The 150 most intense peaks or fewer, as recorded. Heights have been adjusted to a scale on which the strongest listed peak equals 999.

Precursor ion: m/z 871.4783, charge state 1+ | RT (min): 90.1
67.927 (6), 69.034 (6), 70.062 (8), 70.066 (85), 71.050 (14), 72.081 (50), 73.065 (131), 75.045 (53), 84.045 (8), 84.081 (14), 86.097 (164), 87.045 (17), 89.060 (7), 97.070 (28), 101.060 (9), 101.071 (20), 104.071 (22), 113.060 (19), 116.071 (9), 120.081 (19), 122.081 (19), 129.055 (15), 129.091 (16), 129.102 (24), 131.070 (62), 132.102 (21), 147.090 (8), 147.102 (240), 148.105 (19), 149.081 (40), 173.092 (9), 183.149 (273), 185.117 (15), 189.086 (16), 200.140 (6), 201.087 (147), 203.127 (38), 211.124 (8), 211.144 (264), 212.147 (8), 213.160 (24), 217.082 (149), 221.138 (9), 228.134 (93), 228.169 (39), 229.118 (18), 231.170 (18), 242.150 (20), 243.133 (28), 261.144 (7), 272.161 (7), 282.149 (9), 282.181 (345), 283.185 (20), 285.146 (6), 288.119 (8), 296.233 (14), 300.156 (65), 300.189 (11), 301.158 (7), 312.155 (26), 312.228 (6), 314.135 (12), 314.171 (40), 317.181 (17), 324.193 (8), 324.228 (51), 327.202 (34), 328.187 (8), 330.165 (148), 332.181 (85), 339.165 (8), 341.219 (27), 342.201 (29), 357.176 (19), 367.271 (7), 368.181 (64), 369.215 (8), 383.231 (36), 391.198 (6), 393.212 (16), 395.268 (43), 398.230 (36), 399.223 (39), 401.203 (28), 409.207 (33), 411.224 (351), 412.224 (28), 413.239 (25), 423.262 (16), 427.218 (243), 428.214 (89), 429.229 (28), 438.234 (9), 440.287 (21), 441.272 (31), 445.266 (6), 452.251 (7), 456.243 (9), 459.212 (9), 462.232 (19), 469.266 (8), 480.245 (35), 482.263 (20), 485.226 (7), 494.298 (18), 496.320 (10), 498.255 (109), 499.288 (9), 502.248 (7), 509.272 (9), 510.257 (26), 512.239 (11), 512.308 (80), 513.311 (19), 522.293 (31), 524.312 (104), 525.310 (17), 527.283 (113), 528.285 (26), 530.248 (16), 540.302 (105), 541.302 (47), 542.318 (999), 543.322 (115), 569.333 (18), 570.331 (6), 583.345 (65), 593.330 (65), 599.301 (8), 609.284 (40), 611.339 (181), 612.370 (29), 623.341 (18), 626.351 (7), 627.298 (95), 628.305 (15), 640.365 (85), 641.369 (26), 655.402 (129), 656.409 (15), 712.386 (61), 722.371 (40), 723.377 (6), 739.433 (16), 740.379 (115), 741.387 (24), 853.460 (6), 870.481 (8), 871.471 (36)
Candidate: SELPIAEL (prob. 99%)
Intensity explained: 54%
Bond coverage: 6 of 7
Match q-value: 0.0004
Protein match: WD repeat-containing protein 26 (WDR26, Q9H7D7)
Precursor neutral mass: 870.471 Da
Assignments:
m/z 70.066: imm P
m/z 84.045: imm E-H2O
m/z 86.097: imm L/I
m/z 132.102: y(1)
m/z 189.086: a(2)
m/z 217.082: b(2)
m/z 243.133: y(2)-H2O
m/z 261.144: y(2)
m/z 282.181: internal PIA
m/z 283.185: internal PIA iso1
m/z 314.171: y(3)-H2O
m/z 324.228: internal LPI
m/z 330.165: b(3)
m/z 332.181: y(3)
m/z 399.223: a(4)
m/z 409.207: b(4)-H2O
m/z 411.224: internal PIAE
m/z 412.224: internal PIAE iso1
m/z 427.218: b(4)
m/z 445.266: y(4)
m/z 512.308: a(5)
m/z 513.311: a(5) iso1
m/z 522.293: b(5)-H2O
m/z 524.312: y(5)-H2O
m/z 525.310: y(5)-H2O iso1
m/z 540.302: b(5)
m/z 541.302: b(5) iso1
m/z 542.318: y(5)
m/z 543.322: y(5) iso1
m/z 583.345: a(6)
m/z 593.330: b(6)-H2O
m/z 611.339: b(6)
m/z 655.402: y(6)
m/z 656.409: y(6) iso1
m/z 712.386: a(7)
m/z 722.371: b(7)-H2O
m/z 723.377: b(7)-H2O iso1
m/z 740.379: b(7)
m/z 741.387: b(7) iso1
m/z 853.460: precursor-H2O
m/z 871.471: precursor

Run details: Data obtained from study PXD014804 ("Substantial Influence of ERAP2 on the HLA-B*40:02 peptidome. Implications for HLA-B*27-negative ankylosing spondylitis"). Material from Homo sapiens was analysed. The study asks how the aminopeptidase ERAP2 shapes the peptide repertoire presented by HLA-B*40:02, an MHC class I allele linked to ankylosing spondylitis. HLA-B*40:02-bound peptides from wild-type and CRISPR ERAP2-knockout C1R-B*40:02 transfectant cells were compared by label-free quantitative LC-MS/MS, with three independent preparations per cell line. Protease: none. How were the spectra acquired? On Q Exactive, using HCD.